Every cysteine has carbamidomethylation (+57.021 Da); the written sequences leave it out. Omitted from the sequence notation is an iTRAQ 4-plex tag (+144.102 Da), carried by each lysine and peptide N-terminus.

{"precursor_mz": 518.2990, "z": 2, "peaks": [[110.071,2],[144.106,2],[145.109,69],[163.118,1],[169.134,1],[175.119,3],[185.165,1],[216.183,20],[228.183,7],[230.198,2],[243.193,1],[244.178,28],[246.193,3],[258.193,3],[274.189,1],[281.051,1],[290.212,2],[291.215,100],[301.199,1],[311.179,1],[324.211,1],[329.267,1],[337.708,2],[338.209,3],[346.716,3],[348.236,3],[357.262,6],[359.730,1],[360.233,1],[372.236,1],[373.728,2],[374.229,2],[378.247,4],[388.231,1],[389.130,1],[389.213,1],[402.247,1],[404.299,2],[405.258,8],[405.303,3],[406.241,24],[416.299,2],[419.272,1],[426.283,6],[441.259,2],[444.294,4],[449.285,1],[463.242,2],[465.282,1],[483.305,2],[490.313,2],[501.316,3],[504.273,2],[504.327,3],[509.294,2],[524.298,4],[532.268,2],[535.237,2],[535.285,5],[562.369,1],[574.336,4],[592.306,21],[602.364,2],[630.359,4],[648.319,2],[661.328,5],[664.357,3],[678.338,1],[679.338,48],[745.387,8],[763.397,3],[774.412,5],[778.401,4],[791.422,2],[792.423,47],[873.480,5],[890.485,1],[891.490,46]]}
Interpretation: VLSGEDK [confident]
Theoretical neutral mass: 1034.5852 Da
Precursor mass error: -1.7 ppm
Neutral mass: 1034.583 Da
Marked peaks:
  291.215 y1
  406.241 y2
  535.285 y3
  592.306 y4
  679.338 y5
  792.423 y6
  244.178 b1
  357.262 b2
  444.294 b3
  501.316 b4
  630.359 b5
  745.387 b6
  274.189 y1-17
  388.231 y2-18
  389.213 y2-17
  661.328 y5-18
  774.412 y6-18
  426.283 b3-18
  483.305 b4-18
  216.183 a1
  329.267 a2
  416.299 a3
  602.364 a5
  509.294 parent-18^2
  389.130 int SGED
  145.109 cleaved tag

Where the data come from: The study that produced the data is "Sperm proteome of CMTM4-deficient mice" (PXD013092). Sample source (organism): Mus musculus. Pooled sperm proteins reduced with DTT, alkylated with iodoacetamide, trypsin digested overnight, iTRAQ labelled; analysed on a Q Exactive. Sample details: material: sperm; itraq mix: Cmtm4 knockout and wild type. Proteins were cut into peptides with trypsin. Which instrument? Q Exactive.